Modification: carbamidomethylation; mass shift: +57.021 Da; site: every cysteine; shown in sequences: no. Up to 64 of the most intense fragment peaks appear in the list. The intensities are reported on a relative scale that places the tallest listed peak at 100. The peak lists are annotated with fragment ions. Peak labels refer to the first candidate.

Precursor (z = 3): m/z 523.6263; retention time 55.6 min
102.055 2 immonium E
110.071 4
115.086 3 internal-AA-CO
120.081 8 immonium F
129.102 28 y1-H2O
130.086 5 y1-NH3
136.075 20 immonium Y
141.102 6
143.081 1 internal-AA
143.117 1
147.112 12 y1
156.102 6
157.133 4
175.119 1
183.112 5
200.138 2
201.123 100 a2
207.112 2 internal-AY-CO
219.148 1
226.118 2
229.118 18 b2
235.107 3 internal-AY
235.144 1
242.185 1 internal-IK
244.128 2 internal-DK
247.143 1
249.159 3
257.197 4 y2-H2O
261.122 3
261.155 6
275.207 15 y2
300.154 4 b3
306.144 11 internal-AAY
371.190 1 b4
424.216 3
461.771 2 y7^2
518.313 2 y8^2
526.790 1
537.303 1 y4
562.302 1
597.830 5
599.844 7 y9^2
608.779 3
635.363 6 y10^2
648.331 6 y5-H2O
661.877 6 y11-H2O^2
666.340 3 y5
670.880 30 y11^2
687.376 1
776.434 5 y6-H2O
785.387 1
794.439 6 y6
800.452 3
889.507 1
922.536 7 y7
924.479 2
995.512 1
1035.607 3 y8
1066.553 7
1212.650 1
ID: DIAAYIKKEFDKK
Estimated confidence: 0.99
PTMs: none; Chemical formula: C73H117N17O21; Theoretical neutral mass: 1567.8610 Da; Precursor mass error: -2.5 ppm; Species: Homo sapiens; Neutral mass: 1567.857 Da

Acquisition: Sample origin: Homo sapiens. Conditions of this sample: material: ejaculated spermatozoa. Proteins were digested with trypsin. Fragmentation by HCD.